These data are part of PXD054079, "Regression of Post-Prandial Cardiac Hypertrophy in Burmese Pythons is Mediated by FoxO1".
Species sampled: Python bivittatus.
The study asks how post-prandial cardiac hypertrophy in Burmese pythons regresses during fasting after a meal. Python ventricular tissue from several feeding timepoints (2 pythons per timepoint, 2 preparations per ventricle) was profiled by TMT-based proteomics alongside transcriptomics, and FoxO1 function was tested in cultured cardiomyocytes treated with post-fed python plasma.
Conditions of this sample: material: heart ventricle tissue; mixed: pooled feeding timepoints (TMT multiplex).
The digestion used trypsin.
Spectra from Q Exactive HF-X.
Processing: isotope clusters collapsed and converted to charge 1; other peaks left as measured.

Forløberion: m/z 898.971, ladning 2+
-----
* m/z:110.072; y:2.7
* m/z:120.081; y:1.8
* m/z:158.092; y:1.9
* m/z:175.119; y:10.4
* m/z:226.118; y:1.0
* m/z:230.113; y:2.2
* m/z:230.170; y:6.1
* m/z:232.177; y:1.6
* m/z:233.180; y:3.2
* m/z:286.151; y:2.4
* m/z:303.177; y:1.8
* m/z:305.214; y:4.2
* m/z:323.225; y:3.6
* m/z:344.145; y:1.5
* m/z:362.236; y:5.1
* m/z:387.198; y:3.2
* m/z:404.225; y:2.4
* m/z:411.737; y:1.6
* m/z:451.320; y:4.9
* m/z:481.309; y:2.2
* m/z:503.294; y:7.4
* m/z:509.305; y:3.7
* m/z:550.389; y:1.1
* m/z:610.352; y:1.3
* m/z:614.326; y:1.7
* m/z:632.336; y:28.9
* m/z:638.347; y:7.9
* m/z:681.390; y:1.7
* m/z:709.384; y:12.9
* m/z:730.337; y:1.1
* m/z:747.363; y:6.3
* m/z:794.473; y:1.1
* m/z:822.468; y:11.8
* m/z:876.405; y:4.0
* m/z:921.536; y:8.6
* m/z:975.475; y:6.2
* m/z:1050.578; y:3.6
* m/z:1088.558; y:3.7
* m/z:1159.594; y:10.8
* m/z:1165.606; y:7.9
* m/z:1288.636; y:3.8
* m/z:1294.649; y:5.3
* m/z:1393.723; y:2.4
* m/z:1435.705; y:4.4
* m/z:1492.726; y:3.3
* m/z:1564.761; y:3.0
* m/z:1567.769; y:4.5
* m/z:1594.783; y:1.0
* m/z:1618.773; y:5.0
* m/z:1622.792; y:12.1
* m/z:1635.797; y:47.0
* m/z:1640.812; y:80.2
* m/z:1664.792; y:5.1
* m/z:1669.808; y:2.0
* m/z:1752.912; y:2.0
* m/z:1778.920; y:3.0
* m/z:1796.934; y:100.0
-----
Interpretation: (tmtpro)-GFEAIVEDEVTQR
Conf.: very high
Chemical formula: C72[13C]7H126N18[15N]2O27
Monoisotopic mass: 1795.9277 Da
Share of listed intensity explained: 59%
Bonds covered: 12 of 12
Protein match: Glycerol-3-phosphate acyltransferase 3 (GPAT3, A0A9F2R6P1)
Taxon: Python bivittatus
Observed mass: 1795.927 Da
Stretches of unproven order: none
Identified fragments:
y1 175.119
y2 303.177
y3 404.225
y4 503.294
y5 632.336
y6 747.363
y7 876.405
y8 975.475
y9 1088.558
y10 1159.594
y11 1288.636
y12 1435.705
b1 362.236
b2 509.305
b3 638.347
b4 709.384
b5 822.468
b6 921.536
b7 1050.578
b8 1165.606
b9 1294.649
b10 1393.723
y1-NH3 158.092
y2-NH3 286.151
y3-NH3 387.198
y5-H2O 614.326
y6-NH3 730.337
a2 481.309
a3 610.352
a4 681.390
a5 794.473
p 1796.934
VED internal 344.145
imm F 120.081
cleaved tag 305.214